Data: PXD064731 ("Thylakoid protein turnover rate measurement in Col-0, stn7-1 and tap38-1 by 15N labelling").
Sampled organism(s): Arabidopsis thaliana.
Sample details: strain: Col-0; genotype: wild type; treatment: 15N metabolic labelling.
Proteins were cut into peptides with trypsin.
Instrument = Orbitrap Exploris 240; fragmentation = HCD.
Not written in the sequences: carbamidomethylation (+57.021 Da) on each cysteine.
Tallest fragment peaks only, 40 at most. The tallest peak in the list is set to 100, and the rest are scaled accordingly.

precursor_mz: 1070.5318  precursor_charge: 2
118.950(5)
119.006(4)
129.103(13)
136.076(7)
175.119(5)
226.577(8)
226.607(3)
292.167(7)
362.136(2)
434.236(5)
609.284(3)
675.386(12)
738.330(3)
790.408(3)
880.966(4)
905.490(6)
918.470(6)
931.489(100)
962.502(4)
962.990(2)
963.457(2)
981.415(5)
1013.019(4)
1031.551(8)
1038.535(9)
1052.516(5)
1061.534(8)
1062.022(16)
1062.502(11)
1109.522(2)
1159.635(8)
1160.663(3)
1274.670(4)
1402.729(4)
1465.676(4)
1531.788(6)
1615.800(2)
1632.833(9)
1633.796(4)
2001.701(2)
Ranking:
1. DTYKTEQDKLQDQISTAR - firm, 99%
PTMs: none; Chemical formula: C89H146N26O35; Calculated monoisotopic mass: 2139.0444 Da; Share of listed intensity explained: 44%; Cleavages seen: 14 of 17; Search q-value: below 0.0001; Observed mass: 2139.049 Da
Fragment assignments:
1062.022	prec-NH3(2+)
675.386	y6
1632.833	y14
1061.534	prec-H2O(2+)
1031.551	y9
1159.635	y10
136.076	Y immonium
292.167	int(YK)
918.470	y8
1531.788	y13
981.415	b8
434.236	y4
175.119	y1
1465.676	b12
880.966	y15(2+)
962.502	y16(2+)
1274.670	y11
1402.729	y12
1013.019	y17(2+)
790.408	y7
738.330	b6
609.284	b5
362.136	b3-H2O
1615.800	y14-NH3
1109.522	b9